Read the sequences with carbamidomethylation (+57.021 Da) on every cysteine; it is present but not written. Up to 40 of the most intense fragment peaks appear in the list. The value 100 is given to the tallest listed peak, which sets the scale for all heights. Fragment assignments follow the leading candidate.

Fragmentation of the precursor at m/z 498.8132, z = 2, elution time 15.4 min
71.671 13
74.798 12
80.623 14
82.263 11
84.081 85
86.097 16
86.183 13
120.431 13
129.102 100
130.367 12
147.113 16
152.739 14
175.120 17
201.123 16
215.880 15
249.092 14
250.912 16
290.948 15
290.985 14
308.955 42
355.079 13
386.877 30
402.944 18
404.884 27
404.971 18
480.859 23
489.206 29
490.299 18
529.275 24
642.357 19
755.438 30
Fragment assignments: y1 +K (147.113); y5 (529.275); y6 +L (642.357); y7 +I (755.438); y1-H2O (129.102); prec-NH3 2+ (490.299); imm. K-NH3 (84.081); imm. L/I (86.097)
Interpretation: KLILHASSK 0.99
Modified residues: none | Monoisotopic mass: 995.6128 Da | Error: -0.9 ppm | Intensity explained: 43% | Cleavages seen: 4 of 8 | Source protein: Penicillin-binding protein 1 (BATR1942_02680, A0ABN3Z7L4) | Position in protein: 41-49 | Neutral mass: 995.612 Da | Residues the ladder does not order: K1-L2, H5-S8

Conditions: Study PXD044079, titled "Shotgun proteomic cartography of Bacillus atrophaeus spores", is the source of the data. Sampled organism(s): Bacillus atrophaeus ATCC 9372. Experimental condition: strain: ATCC 9372; material: spores; extract: SDS-PAGE single band, trypsin digest. Digestion was done with trypsin. Which instrument? Q Exactive HF.